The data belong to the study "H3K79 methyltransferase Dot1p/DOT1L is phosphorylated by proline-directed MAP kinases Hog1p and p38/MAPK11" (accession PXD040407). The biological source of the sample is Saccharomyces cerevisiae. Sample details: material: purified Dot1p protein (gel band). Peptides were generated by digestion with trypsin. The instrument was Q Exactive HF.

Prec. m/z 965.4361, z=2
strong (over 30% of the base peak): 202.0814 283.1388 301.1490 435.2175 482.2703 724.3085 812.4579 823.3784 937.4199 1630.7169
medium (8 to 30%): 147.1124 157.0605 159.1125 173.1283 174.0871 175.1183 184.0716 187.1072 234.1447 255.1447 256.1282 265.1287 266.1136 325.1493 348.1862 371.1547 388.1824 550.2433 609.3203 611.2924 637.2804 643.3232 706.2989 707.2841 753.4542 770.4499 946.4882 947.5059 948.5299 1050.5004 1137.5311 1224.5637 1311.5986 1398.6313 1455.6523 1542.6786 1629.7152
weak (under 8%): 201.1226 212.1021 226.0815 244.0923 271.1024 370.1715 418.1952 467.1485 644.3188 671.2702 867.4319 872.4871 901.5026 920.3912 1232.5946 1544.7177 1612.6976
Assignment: NSVSSGSSSSLNVSSDSNSK
Confidence: very strong
Modified residues: none | Molecular formula: C73H124N24O37 | Monoisotopic mass: 1928.8559 Da | Mass error: +0.9 ppm | Matched intensity: 71% | Cleavages seen: 18 of 19 | Observed mass: 1928.858 Da
Peak labels:
147.11: y1
159.11: SV-CO internal
173.13: SL-CO internal
174.09: a2
184.07: b2-H2O
187.11: SV internal
201.12: SL internal
202.08: b2
234.14: y2
283.14: b3-H2O
301.15: b3
348.19: y3
370.17: b4-H2O
371.15: b4-NH3
388.18: b4
418.20: y4-NH3
435.22: y4
550.24: y5
637.28: y6
706.30: b8
707.28: y7-NH3
724.31: y7
823.38: y8
920.39: y9-NH3
937.42: y9
1050.50: y10
1137.53: y11
1224.56: y12
1311.60: y13
1398.63: y14
1455.65: y15
1542.68: y16
1612.70: y17-NH3
1629.72: y17
1630.72: y17 isotope